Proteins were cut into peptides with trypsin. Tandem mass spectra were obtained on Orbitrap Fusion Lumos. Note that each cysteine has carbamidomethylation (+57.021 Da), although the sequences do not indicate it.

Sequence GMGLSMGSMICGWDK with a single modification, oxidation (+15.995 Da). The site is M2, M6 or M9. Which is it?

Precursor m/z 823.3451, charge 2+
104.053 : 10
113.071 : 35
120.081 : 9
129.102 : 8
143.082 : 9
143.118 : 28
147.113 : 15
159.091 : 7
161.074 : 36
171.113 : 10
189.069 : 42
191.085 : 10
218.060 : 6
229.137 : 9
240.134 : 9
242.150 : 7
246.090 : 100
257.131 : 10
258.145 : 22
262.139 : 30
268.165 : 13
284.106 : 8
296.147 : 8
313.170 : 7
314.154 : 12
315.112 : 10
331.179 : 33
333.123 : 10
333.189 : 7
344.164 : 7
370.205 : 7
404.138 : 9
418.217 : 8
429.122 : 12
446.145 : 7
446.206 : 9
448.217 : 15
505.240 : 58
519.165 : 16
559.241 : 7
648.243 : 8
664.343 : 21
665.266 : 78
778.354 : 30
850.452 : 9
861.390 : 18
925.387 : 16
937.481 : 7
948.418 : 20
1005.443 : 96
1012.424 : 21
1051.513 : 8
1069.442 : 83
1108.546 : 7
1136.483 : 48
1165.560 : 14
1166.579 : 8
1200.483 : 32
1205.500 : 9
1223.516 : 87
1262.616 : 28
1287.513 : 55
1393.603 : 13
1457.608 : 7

The modified residue is M9: GMGLSMGSM(+15.99)ICGWDK. The observation of y7 at 925.387, y8 at 1012.424 and y9 at 1069.442 is consistent with M9 and inconsistent with M6. There is a fit between b3 at 246.090, y9 at 1069.442 and y11 at 1287.513 and M9, and none between b3 at 246.090, y9 at 1069.442 and y11 at 1287.513 and M2.

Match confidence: confident
Matched peaks:
y1: 147.11
y2: 262.14
y3: 448.22
y4: 505.24
y5: 665.27
y6: 778.35
y7: 925.39
y8: 1012.42
y9: 1069.44
y10: 1200.48
y11: 1287.51
y13: 1457.61
b2: 189.07
b3: 246.09
b5: 446.21
y1-H2O: 129.10
y5-NH3: 648.24
y7-CH4SO: 861.39
y8-CH4SO: 948.42
y9-CH4SO: 1005.44
y10-CH4SO: 1136.48
y11-CH4SO: 1223.52
b6-H2O: 559.24
a2: 161.07
internal GL-CO: 143.12
internal GL: 171.11
internal CG: 218.06
internal GLS-H2O: 240.13
internal GLS: 258.15
internal CGW: 404.14
internal CGWD: 519.17
immonium M: 104.05
immonium W: 159.09